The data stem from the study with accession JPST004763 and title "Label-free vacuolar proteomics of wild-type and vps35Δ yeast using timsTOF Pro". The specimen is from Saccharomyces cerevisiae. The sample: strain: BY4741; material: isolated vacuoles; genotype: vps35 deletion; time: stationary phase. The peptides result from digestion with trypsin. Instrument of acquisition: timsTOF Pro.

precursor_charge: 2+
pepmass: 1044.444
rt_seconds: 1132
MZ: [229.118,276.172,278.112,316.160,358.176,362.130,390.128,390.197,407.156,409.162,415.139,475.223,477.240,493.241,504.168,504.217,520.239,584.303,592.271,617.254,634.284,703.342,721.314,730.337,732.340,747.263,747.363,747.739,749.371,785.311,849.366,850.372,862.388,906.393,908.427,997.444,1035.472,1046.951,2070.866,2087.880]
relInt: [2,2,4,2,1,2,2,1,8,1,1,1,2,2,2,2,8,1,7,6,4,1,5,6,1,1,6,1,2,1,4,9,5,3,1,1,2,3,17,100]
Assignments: 278.112 (b2), 316.160 (y2-NH3), 390.128 (b3-NH3), 407.156 (b3), 477.240 (y4), 520.239 (b4), 592.271 (y5), 617.254 (b5-NH3), 634.284 (b5), 721.314 (y6), 730.337 (b6-NH3), 747.363 (b6), 849.366 (y7), 862.388 (b7), 2087.880 (precursor)
Peptide call: YNELNLDDDFQEDSGWK (confident)
Mods: none
Bond coverage: 10 of 16
Protein match: Transmembrane 9 superfamily member 1 (EMP70, P32802)
Organism: Saccharomyces cerevisiae